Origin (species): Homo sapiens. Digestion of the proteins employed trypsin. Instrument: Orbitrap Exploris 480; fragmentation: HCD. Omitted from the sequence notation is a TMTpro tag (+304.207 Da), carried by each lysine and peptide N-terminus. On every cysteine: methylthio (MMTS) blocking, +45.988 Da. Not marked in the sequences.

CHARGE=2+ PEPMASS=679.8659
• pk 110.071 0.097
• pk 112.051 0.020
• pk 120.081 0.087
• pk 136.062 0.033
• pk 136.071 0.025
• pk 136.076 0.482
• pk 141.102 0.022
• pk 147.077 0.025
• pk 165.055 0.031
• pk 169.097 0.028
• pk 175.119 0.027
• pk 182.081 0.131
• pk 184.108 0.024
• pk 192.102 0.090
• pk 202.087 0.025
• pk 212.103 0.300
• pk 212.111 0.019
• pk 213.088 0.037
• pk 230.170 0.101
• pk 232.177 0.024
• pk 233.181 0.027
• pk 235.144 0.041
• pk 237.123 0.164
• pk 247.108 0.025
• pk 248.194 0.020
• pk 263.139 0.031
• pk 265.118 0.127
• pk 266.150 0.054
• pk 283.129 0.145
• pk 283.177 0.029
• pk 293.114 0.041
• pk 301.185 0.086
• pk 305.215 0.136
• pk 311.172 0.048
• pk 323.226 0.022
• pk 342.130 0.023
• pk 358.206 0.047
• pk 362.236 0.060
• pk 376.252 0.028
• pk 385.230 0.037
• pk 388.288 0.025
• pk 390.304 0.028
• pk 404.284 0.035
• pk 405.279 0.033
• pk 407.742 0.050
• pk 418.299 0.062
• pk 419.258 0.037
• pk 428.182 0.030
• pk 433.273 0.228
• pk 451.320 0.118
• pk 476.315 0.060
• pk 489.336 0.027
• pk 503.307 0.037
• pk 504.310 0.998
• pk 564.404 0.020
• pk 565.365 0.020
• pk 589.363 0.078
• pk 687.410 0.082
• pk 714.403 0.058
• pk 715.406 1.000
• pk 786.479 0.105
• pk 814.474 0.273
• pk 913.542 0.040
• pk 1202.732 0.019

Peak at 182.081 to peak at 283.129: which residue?
The separation is 101.048, consistent with threonine (T) at residue mass 101.048.

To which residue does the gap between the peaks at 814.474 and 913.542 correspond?
That is a gap of 99.068, so it matches valine (V) (residue mass 99.068).

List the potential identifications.
GAAPNVVYTY - almost certain, 99%

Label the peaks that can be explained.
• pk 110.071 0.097 ?
• pk 112.051 0.020 ?
• pk 120.081 0.087 ?
• pk 136.062 0.033 ?
• pk 136.071 0.025 ?
• pk 136.076 0.482 immonium Y
• pk 141.102 0.022 int AP-CO
• pk 147.077 0.025 ?
• pk 165.055 0.031 ?
• pk 169.097 0.028 int AP
• pk 175.119 0.027 ?
• pk 182.081 0.131 y1
• pk 184.108 0.024 int PN-CO
• pk 192.102 0.090 ?
• pk 202.087 0.025 ?
• pk 212.103 0.300 int PN
• pk 212.111 0.019 ?
• pk 213.088 0.037 ?
• pk 230.170 0.101 ?
• pk 232.177 0.024 ?
• pk 233.181 0.027 ?
• pk 235.144 0.041 int VY-CO
• pk 237.123 0.164 ?
• pk 247.108 0.025 ?
• pk 248.194 0.020 ?
• pk 263.139 0.031 int VY
• pk 265.118 0.127 y2-H2O
• pk 266.150 0.054 ?
• pk 283.129 0.145 y2
• pk 283.177 0.029 ?
• pk 293.114 0.041 ?
• pk 301.185 0.086 ?
• pk 305.215 0.136 cleaved tag
• pk 311.172 0.048 int PNV
• pk 323.226 0.022 ?
• pk 342.130 0.023 ?
• pk 358.206 0.047 ?
• pk 362.236 0.060 b1
• pk 376.252 0.028 ?
• pk 385.230 0.037 ?
• pk 388.288 0.025 ?
• pk 390.304 0.028 ?
• pk 404.284 0.035 ?
• pk 405.279 0.033 a2
• pk 407.742 0.050 ?
• pk 418.299 0.062 ?
• pk 419.258 0.037 ?
• pk 428.182 0.030 y3-H2O
• pk 433.273 0.228 b2
• pk 451.320 0.118 ?
• pk 476.315 0.060 a3
• pk 489.336 0.027 ?
• pk 503.307 0.037 ?
• pk 504.310 0.998 b3
• pk 564.404 0.020 ?
• pk 565.365 0.020 ?
• pk 589.363 0.078 ?
• pk 687.410 0.082 a5
• pk 714.403 0.058 ?
• pk 715.406 1.000 b5
• pk 786.479 0.105 a6
• pk 814.474 0.273 b6
• pk 913.542 0.040 b7
• pk 1202.732 0.019 ?

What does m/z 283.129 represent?
m/z 283.129 represents y2, namely the last 2 residues (TY), charge 1+.

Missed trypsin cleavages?
None were missed.

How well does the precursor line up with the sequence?
With a calculated m/z of 679.8674, the error comes to -2.2 ppm.

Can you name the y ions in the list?
y1 and y2.